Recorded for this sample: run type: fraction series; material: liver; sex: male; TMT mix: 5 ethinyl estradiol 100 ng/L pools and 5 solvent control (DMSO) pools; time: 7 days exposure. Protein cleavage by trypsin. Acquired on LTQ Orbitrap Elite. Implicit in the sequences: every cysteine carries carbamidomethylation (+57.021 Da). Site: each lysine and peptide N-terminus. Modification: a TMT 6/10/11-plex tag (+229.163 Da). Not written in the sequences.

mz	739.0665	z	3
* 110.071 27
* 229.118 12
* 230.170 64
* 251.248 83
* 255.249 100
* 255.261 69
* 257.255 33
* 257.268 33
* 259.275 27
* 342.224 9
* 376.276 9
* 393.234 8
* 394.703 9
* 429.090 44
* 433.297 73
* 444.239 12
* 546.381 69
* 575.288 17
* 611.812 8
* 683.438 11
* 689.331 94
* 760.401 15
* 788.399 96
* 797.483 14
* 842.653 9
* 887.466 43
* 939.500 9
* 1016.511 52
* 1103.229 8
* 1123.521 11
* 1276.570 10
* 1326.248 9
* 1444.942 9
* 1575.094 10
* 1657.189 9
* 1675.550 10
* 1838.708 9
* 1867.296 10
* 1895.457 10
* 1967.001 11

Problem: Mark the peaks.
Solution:
ion	m/z
y1 +K	376.276
y2 +G	433.297
y3 +L	546.381
y4 +H	683.438
y4^2	342.224
y5 +N	797.483
b3 +EES	575.288
b4 +N	689.331
b5 +V	788.399
b6 +V	887.466
b7 +E	1016.511
a5	760.401
VE internal	229.118
imm H	110.071
cleaved tag	230.170

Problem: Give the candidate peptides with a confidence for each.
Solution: EESNVVEVTAMNHLGK, firm

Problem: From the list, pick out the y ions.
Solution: y1, y2, y3, y4 and y5.

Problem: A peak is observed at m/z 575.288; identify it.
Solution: What appears at m/z 575.288 is b3, namely the first 3 residues (EES), charge 1+.